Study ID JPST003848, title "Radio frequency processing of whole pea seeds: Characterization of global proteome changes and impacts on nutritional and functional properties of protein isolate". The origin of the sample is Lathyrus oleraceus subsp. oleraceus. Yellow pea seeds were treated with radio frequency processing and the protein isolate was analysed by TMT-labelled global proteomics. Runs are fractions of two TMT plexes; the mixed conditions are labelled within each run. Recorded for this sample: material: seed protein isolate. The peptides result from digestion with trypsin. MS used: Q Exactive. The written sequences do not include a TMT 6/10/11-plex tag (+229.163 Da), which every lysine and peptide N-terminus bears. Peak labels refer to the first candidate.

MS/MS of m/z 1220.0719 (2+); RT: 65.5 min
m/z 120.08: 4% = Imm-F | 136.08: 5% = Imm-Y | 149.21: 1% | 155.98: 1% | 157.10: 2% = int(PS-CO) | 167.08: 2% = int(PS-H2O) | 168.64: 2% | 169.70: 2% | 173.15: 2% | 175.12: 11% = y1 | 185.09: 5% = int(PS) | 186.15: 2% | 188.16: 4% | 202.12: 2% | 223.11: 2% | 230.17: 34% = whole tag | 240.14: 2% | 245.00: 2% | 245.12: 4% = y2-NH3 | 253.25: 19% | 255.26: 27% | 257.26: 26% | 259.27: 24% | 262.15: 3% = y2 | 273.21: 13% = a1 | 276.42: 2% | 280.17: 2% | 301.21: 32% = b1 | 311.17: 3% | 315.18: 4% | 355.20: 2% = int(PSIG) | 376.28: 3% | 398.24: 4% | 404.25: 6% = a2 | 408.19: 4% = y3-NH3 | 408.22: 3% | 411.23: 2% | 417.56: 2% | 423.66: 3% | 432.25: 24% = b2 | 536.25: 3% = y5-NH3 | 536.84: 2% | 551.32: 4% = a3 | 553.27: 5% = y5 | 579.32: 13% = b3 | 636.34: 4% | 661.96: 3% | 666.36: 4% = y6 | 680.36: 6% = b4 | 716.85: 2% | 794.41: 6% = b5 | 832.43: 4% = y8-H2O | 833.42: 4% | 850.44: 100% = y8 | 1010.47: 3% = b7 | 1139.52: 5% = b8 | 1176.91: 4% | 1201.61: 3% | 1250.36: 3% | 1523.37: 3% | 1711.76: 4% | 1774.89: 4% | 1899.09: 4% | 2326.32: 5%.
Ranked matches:
1) AMFTNTDESTFDPSIGAYSR	99%
Modified residues: only the fixed ones
Formula: C103[13C]4H160N25[15N]O37S
Monoisotopic mass: 2438.1263 Da
Precursor error: +1.2 ppm
Intensity explained: 62%
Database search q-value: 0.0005
Protein's organism: Pisum sativum
Residues whose order the peaks leave open: T6-D7, S9-D12, P13-S14, G16-Y18